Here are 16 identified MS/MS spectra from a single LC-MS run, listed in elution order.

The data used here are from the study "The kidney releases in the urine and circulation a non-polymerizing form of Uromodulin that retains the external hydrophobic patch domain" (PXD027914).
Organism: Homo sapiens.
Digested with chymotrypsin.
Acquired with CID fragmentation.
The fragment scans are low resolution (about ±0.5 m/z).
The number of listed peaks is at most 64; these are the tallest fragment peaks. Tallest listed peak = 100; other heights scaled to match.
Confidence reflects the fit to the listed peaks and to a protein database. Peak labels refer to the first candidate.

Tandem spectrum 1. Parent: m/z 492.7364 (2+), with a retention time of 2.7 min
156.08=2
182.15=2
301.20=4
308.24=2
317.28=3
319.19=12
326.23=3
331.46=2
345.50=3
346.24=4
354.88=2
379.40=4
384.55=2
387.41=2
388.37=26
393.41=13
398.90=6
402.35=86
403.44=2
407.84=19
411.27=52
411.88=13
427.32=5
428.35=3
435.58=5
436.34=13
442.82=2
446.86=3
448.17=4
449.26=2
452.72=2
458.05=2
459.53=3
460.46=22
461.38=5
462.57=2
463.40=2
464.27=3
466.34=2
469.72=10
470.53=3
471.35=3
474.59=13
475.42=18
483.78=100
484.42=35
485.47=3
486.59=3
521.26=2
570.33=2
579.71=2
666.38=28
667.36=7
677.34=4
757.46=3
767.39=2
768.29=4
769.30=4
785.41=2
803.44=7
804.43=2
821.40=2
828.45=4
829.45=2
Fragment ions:
182.15: y1
319.19: y2
521.26: y4
677.34: y5
407.84: y6^2+
308.24: b3
464.27: b4
666.38: b6
803.44: b7
402.35: b7^2+
301.20: y2-18
785.41: b7-18
393.41: b7-18^2+
436.34: y7^2+ or a4
483.78: p-18^2+
667.36: b6 13C
804.43: b7 13C
Putative peptide: LGHRSDHY (0.99)

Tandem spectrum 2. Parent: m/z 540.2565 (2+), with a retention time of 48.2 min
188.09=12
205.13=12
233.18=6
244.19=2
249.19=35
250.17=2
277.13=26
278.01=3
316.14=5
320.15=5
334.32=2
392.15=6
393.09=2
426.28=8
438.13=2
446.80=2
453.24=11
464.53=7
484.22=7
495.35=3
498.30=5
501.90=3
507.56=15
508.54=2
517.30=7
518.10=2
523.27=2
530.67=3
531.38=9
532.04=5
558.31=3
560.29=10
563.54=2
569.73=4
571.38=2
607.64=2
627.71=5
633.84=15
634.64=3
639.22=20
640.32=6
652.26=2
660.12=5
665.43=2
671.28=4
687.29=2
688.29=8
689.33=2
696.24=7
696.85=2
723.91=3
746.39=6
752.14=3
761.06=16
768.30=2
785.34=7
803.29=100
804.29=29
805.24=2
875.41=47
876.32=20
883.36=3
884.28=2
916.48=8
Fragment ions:
205.13: y1
560.29: y4
688.29: y5
803.29: y6
916.48: y7
277.13: b2
392.15: b3
746.39: b6
875.41: b7
188.09: y1-17
316.14: y2-18
671.28: y5-17
785.34: y6-18
249.19: a2
531.38: p-18^2+
393.09: b3 13C
689.33: y5 13C
804.29: y6 13C
876.32: b7 13C
Putative peptide: YLDKPEEW (0.99)

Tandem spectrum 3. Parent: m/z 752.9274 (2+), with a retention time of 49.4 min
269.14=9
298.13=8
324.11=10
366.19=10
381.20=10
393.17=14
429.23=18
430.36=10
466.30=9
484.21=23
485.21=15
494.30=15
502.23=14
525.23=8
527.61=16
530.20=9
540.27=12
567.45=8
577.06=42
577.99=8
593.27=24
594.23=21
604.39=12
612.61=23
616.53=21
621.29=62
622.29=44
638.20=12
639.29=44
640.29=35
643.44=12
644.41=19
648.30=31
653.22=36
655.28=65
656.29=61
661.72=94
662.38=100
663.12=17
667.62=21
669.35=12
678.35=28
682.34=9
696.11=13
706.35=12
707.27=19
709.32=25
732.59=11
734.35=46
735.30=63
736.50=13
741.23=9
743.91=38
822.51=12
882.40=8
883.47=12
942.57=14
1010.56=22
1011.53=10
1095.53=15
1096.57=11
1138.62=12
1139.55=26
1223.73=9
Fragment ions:
682.34: y6
882.40: y8
1010.56: y9
667.62: y12^2+
696.11: y13^2+
381.20: b4
494.30: b5
822.51: b8
1095.53: b11
1223.73: b12
604.39: b6-18
466.30: a5
743.91: p-18^2+
1011.53: y9 13C
1096.57: b11 13C
Putative peptide: LGPIIKAETGDKVY at M+1 (0.99)

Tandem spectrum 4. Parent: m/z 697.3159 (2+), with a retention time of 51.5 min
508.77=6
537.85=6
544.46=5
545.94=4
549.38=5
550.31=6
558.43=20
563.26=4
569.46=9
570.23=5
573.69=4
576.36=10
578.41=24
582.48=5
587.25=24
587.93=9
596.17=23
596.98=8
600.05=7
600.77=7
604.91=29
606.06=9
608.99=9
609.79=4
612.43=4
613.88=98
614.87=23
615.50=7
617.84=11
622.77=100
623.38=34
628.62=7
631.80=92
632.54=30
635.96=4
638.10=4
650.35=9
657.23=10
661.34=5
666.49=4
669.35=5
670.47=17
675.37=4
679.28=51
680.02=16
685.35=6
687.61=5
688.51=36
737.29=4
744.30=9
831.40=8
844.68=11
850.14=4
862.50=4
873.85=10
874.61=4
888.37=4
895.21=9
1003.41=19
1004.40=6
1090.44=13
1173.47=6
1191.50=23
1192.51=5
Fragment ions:
563.26: y6
650.35: y7
737.29: y8
570.23: b5
657.23: b6
744.30: b7
831.40: b8
888.37: b9
1003.41: b10
1090.44: b11
1191.50: b12
631.80: b13^2+
1173.47: b12-18
688.51: p-18^2+
1004.40: b10 13C
1192.51: b12 13C
Putative peptide: GLFHDSSSGN[Deamidated]STAL (0.98)

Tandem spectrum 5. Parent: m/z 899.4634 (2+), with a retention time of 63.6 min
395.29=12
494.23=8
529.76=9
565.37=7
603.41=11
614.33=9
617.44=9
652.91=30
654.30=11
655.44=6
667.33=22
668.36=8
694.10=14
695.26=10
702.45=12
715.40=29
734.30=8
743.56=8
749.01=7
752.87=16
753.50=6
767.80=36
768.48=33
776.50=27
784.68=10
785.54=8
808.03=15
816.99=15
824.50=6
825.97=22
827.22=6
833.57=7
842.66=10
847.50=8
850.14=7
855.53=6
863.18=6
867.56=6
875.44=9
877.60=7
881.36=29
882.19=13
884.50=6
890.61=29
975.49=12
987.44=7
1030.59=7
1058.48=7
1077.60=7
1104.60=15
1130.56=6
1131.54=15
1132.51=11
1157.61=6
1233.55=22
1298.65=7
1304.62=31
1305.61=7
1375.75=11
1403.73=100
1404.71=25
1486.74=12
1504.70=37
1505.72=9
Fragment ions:
395.29: y3
494.23: y4
565.37: y5
1298.65: y11
776.50: y13^2+
850.14: y14^2+
847.50: b7
975.49: b8
1104.60: b9
1233.55: b10
617.44: b10^2+
1304.62: b11
652.91: b11^2+
1403.73: b12
702.45: b12^2+
1504.70: b13
752.87: b13^2+
816.99: b14^2+
667.33: b6-17
1486.74: b13-18
890.61: p-18^2+
668.36: b6-17 13C
1305.61: b11 13C
1404.71: b12 13C
1505.72: b13 13C
Putative peptide: VFPRPSYQEEAVTKF (0.99)

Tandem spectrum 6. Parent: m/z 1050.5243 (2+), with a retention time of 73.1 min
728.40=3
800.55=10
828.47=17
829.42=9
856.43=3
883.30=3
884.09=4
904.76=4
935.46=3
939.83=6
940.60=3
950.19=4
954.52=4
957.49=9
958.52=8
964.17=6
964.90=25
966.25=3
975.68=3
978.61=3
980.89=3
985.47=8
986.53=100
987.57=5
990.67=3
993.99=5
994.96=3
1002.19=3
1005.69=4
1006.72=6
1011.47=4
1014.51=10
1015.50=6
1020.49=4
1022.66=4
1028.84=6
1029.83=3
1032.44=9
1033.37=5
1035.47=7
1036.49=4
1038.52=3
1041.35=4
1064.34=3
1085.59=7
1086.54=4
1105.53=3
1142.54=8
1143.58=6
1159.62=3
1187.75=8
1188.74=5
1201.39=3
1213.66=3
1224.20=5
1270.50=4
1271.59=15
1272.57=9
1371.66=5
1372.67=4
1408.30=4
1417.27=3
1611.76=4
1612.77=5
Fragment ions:
828.47: y7
1213.66: y12
1371.66: y14
1612.77: y17
856.43: y18^2+
728.40: b7
829.42: b8
1271.59: b14
1611.76: b17
986.53: a11
957.49: y8 or b10
1014.51: y9 or b11
1142.54: y11 or b13
1272.57: b14 13C
1372.67: y14 13C
Putative peptide: C[Carbamidomethyl]VQVAAVTGAGAGEPSRPVC[Carbamidomethyl]L at M+1 (0.99)

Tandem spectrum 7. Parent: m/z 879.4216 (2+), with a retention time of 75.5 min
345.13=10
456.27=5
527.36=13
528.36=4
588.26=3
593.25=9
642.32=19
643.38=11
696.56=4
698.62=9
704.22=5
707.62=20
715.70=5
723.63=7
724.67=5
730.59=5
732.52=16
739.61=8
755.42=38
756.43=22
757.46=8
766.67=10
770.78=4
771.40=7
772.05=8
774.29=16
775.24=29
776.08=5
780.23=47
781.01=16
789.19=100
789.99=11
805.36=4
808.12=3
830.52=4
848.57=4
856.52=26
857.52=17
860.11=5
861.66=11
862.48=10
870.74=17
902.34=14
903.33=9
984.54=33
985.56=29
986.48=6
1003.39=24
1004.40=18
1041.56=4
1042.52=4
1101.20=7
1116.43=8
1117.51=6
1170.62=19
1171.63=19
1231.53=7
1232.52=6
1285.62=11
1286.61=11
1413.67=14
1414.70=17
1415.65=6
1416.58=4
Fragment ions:
345.13: y2
588.26: y4
774.29: y6
902.34: y7
1003.39: y8
1116.43: y9
1231.53: y10
456.27: b4
527.36: b5
642.32: b6
755.42: b7
856.52: b8
984.54: b9
1041.56: b10
1170.62: b11
1285.62: b12
1413.67: b13
789.19: b14^2+
870.74: p-18^2+
528.36: b5 13C
643.38: b6 13C
756.43: b7 13C
857.52: b8 13C
903.33: y7 13C
1004.40: y8 13C
1117.51: y9 13C
1232.52: y10 13C
1286.61: b12 13C
Putative peptide: VSRLAN[Deamidated]LTQGEDQYY (0.98)

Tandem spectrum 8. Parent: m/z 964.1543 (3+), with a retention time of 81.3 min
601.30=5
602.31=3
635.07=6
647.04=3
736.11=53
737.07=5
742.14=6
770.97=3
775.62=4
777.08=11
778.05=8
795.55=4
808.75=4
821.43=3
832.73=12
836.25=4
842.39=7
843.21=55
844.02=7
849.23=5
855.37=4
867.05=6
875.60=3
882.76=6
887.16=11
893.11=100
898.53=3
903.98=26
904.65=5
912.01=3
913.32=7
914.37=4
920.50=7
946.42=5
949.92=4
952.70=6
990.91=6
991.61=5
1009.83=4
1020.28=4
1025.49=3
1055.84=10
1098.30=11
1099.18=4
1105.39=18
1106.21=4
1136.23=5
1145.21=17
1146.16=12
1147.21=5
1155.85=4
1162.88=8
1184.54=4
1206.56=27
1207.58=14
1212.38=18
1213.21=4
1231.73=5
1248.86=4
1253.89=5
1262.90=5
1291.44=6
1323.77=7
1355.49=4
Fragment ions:
1206.56: y11
893.11: y24^3+
946.42: b8
843.21: b15^2+
1098.30: b20^2+
1162.88: b21^2+
903.98: b25^3+
1025.49: b9-18
1212.38: y22^2+ or b22^2+
1207.58: y11 13C
Putative peptide: VDPRHRQGPVNLLSDPEQGVEVTGQY (0.90)

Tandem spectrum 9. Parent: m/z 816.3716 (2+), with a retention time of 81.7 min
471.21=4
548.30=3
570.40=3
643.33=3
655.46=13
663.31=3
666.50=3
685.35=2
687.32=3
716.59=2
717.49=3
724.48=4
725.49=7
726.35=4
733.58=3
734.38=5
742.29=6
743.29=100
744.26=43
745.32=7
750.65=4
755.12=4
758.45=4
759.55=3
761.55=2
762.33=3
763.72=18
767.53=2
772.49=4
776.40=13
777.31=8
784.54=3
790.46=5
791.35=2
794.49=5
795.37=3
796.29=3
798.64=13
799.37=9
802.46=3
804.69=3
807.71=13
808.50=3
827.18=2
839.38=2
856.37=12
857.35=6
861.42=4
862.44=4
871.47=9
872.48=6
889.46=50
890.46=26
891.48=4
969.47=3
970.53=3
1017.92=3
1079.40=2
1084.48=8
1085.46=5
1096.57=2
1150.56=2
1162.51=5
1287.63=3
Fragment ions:
743.29: y6
856.37: y7
969.47: y8
1084.48: y9
548.30: b5
663.31: b6
776.40: b7
889.46: b8
839.38: y7-17
871.47: b8-18
807.71: p-18^2+
744.26: y6 13C
777.31: b7 13C
857.35: y7 13C
872.48: b8-18 13C
890.46: b8 13C
1085.46: y9 13C
Putative peptide: VFSDVDLIPM[Oxidation]NDHN (0.90)

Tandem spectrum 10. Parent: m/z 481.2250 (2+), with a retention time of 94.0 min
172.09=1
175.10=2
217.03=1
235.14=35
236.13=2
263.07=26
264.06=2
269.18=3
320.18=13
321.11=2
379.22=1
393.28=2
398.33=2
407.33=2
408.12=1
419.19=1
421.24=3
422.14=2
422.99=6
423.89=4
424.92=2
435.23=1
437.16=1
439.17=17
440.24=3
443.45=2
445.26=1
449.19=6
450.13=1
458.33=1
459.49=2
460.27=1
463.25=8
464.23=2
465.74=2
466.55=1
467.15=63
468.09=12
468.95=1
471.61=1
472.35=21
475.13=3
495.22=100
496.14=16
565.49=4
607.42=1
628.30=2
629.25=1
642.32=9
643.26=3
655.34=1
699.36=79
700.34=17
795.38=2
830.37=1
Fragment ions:
269.18: y2
495.22: y4
642.32: y5
699.36: y6
263.07: b2
320.18: b3
467.15: b4
449.19: b4-18
235.14: a2
439.17: a4
472.35: p-18^2+
450.13: b4-18 13C
468.09: b4 13C
496.14: y4 13C
643.26: y5 13C
700.34: y6 13C
Putative peptide: DFGFPEHL (0.99)

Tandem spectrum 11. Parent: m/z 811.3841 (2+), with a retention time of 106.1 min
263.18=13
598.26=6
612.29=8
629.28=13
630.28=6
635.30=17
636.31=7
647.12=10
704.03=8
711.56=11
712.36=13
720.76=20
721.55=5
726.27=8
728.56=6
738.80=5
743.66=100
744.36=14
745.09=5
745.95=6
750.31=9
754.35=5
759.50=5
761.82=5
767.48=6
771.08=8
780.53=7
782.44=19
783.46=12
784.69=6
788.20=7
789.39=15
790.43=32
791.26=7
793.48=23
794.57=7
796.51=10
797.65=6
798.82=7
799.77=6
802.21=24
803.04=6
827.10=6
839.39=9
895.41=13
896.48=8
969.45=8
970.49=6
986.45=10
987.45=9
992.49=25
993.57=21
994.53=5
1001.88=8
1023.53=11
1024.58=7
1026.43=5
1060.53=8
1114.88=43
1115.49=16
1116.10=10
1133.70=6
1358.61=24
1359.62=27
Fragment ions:
263.18: y2
635.30: y5
782.44: y6
895.41: y7
992.49: y8
647.12: y11^2+
704.03: y12^2+
629.28: b6
726.27: b7
839.39: b8
986.45: b9
1358.61: b12
744.36: y13-18^2+
612.29: b6-17
969.45: b9-17
802.21: p-18^2+
630.28: b6 13C
636.31: y5 13C
783.46: y6 13C
896.48: y7 13C
970.49: b9-17 13C
Putative peptide: DVNDNAPIFKEDPF at M+1 (0.99)

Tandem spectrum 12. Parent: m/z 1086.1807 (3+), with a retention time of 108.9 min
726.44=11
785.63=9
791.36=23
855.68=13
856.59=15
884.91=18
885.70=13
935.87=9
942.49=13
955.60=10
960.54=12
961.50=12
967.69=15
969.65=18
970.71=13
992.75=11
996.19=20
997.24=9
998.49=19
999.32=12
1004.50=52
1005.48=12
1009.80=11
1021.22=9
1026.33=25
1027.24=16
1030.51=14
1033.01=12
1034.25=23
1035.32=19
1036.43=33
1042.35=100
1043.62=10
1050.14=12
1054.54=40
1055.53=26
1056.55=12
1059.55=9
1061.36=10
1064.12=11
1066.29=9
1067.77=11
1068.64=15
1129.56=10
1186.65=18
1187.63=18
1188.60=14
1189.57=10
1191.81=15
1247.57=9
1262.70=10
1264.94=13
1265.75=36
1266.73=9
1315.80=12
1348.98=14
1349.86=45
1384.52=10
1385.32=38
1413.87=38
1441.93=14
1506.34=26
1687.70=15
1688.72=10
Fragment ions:
726.44: y7
1129.56: y10
1186.65: y11
1384.52: y25^2+
1059.55: b11
1264.94: b23^2+
969.65: y9 or y17^2+
1348.98: y24^2+ or b25^2+
Putative peptide: MGANIASEVADEKFC[Carbamidomethyl]ETTIGC[Carbamidomethyl]KDPAQGQLL at M+3 (0.90)

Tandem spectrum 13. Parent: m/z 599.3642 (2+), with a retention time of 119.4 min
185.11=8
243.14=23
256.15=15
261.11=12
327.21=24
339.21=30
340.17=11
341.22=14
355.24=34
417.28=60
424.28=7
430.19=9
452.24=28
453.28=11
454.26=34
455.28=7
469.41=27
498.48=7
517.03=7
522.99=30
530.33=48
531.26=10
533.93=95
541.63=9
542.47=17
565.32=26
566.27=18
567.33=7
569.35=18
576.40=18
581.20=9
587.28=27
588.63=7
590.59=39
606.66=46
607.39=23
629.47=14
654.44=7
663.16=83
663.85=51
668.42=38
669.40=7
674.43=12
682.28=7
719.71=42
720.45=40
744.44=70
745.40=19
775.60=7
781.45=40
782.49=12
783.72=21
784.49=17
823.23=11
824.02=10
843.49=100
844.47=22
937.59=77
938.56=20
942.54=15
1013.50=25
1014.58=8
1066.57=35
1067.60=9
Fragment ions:
261.11: y2
417.28: y3
530.33: y4
629.47: y5
744.44: y6
843.49: y7
942.54: y8
1013.50: y9
185.11: b2
256.15: b3
355.24: b4
454.26: b5
569.35: b6
668.42: b7
781.45: b8
937.59: b9
469.41: b9^2+
1066.57: b10
243.14: y2-18
498.48: y9-18^2+
327.21: a4
533.93: b10^2+ or y10-18^2+
590.59: p-18^2+
455.28: b5 13C
531.26: y4 13C
669.40: b7 13C
745.40: y6 13C
782.49: b8 13C
844.47: y7 13C
938.56: b9 13C
1014.58: y9 13C
Putative peptide: IAAVVDVIREL (0.99)

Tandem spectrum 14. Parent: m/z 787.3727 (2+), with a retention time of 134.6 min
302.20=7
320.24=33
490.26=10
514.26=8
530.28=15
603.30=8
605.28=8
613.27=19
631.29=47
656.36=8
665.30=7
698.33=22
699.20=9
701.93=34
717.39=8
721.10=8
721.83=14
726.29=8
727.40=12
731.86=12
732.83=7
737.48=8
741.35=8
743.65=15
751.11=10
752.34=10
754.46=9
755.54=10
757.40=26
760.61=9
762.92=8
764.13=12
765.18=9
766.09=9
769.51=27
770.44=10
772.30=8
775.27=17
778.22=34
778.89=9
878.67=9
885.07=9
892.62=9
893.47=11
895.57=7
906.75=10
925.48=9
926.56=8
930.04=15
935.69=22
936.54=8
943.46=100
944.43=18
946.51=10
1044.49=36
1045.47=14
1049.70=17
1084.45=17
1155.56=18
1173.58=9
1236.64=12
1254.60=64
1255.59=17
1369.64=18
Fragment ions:
320.24: y2
490.26: y4
717.39: y6
943.46: y8
1044.49: y9
1173.58: y10
530.28: b5
631.29: b6
1084.45: b10
1155.56: b11
1254.60: b12
1369.64: b13
925.48: y8-18
613.27: b6-18
1236.64: b12-18
778.22: p-18^2+
944.43: y8 13C
1045.47: y9 13C
Putative peptide: N[Deamidated]VSVETPENLAVDW (0.95)

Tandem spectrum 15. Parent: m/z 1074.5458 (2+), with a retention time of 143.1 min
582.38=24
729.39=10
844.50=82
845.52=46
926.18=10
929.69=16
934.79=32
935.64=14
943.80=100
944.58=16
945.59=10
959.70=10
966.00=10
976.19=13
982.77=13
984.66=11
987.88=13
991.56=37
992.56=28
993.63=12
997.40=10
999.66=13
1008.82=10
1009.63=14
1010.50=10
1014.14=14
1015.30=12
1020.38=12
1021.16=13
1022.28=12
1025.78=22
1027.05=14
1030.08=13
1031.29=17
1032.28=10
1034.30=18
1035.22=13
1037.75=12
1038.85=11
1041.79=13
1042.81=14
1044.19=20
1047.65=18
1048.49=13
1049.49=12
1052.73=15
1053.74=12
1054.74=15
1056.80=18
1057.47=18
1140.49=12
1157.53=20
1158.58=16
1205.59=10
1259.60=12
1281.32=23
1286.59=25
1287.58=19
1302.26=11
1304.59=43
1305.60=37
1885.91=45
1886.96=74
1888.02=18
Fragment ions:
844.50: y8
991.56: y9
1205.59: y11
1157.53: b10
1304.59: b11
1885.91: b17
943.80: b17^2+
729.39: y7-18
1140.49: b10-17
1286.59: b11-18
845.52: y8 13C
992.56: y9 13C
1158.58: b10 13C
1305.60: b11 13C
Putative peptide: VQDQLDDETLFPSKIGVPF (0.90)

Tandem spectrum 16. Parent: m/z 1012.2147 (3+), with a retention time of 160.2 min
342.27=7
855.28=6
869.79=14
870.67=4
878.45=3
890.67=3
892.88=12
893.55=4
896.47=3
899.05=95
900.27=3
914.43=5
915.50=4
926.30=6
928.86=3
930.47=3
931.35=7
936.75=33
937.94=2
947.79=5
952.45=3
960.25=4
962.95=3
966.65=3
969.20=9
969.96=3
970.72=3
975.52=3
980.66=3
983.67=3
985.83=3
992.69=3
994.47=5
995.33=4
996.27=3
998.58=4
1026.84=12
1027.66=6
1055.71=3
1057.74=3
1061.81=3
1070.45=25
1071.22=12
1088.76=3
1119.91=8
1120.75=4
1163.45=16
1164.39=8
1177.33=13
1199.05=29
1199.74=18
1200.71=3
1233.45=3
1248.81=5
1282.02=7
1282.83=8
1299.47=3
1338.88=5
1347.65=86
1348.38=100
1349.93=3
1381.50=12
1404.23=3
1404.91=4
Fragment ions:
914.43: y8
869.79: y15^2+
926.30: y16^2+
1026.84: y19^2+
1070.45: y20^2+
1163.45: y22^2+
1199.05: y23^2+
983.67: b10
878.45: b9-18
1347.65: y26^2+ or b26^2+
Putative peptide: DILPTVASVSGGSLPQDRVIDGRDLMPLL (0.90)